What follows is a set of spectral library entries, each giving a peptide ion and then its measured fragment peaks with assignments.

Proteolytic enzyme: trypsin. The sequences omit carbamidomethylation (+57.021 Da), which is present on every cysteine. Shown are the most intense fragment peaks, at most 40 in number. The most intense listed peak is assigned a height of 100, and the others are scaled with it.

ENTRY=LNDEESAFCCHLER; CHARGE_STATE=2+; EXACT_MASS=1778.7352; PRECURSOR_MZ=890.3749
[175.1191,34] [y1+], [183.1134,23], [211.1071,8] [b2-NH3+], [228.1342,26] [b2+], [230.0778,9] [internal ND],
[245.0763,9] [internal DE], [254.2709,5], [304.1610,32] [y2+], [326.1345,11] [b3-NH3+], [343.1612,41] [b3+],
[359.1199,12] [internal NDE], [374.1194,15] [internal DEE], [389.1875,8], [409.1692,6], [417.2465,26] [y3+],
[422.6874,6], [428.2111,6], [453.1237,7], [472.2063,14] [b4+], [488.1619,9] [internal NDEE],
[501.2217,7], [516.0740,7], [521.2396,15], [554.3078,35] [y4+], [687.6452,8],
[714.3361,31] [y5+], [873.0681,8], [874.3705,90] [y6+], [881.3694,10] [p-H2O++], [892.4635,17],
[1021.4313,95] [y7+], [1023.4255,25], [1092.4777,56] [y8+], [1162.4673,9] [y9-NH3+], [1179.5083,100] [y9+],
[1180.4961,66], [1308.5531,50] [y10+], [1437.5953,24] [y11+], [1513.3577,10], [1552.6179,24] [y12+]
Estimated probability: 0.99

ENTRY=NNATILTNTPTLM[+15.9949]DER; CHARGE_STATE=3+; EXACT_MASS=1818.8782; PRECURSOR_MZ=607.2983
[129.1030,15], [136.0760,37], [145.0979,15], [147.1134,8], [173.1290,17],
[175.1194,18] [y1+], [184.0721,15], [187.1446,36] [internal TI-CO], [199.1806,17], [212.0672,16] [b2-NH3+],
[215.1392,25] [internal TI], [216.0983,16] [internal TN], [229.0933,37] [b2+], [232.0755,20], [268.1666,8],
[300.1307,22] [b3+], [304.1614,57] [y2+], [383.1685,9] [b4-H2O+], [401.1787,15] [b4+], [419.2434,16],
[439.2074,38] [y7++], [496.2524,25] [b5-H2O+], [532.3267,33], [541.3483,8], [566.2245,21] [y4+],
[615.3068,9] [y5-CH4SO+], [661.3684,28], [662.3799,9], [684.3073,16], [743.3744,14],
[771.4022,16], [780.3594,23] [y6+], [813.4105,66] [y7-CH4SO+], [824.4380,25], [859.4044,14] [y7-H2O+],
[868.5260,22], [877.4096,100] [y7+], [881.4547,42], [971.5027,8], [981.6025,15]
Estimated probability: 0.99

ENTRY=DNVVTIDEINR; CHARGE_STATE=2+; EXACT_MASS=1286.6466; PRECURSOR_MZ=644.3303
[120.0809,5], [143.0452,2], [171.1492,4] [internal VV-CO], [175.1195,4] [y1+], [185.0560,9],
[187.1445,2], [191.1186,2], [195.0403,5], [199.1443,2] [internal VV], [201.1234,2] [internal VT],
[202.0823,9] [a2+], [212.0667,18] [b2-H2O+], [213.0511,10] [b2-NH3+], [219.1132,2], [230.0773,100] [b2+],
[272.1348,2] [y2-NH3+], [276.1346,2], [284.1237,5], [289.1610,4] [y2+], [301.1507,9] [a3+],
[312.1184,2] [b3-NH3+], [329.1456,46] [b3+], [365.1840,2], [383.1924,5], [402.2458,6] [y3+],
[428.2136,5] [b4+], [494.2259,2], [511.2503,3] [b5-H2O+], [529.2621,3] [b5+], [531.2888,15] [y4+],
[646.3158,23] [y5+], [759.3997,19] [y6+], [816.4176,2], [842.4352,2] [y7-H2O+], [843.4255,2] [y7-NH3+],
[860.4480,74] [y7+], [911.4454,2], [941.5032,3] [y8-H2O+], [959.5163,50] [y8+], [1058.5862,5] [y9+]
Estimated probability: 0.99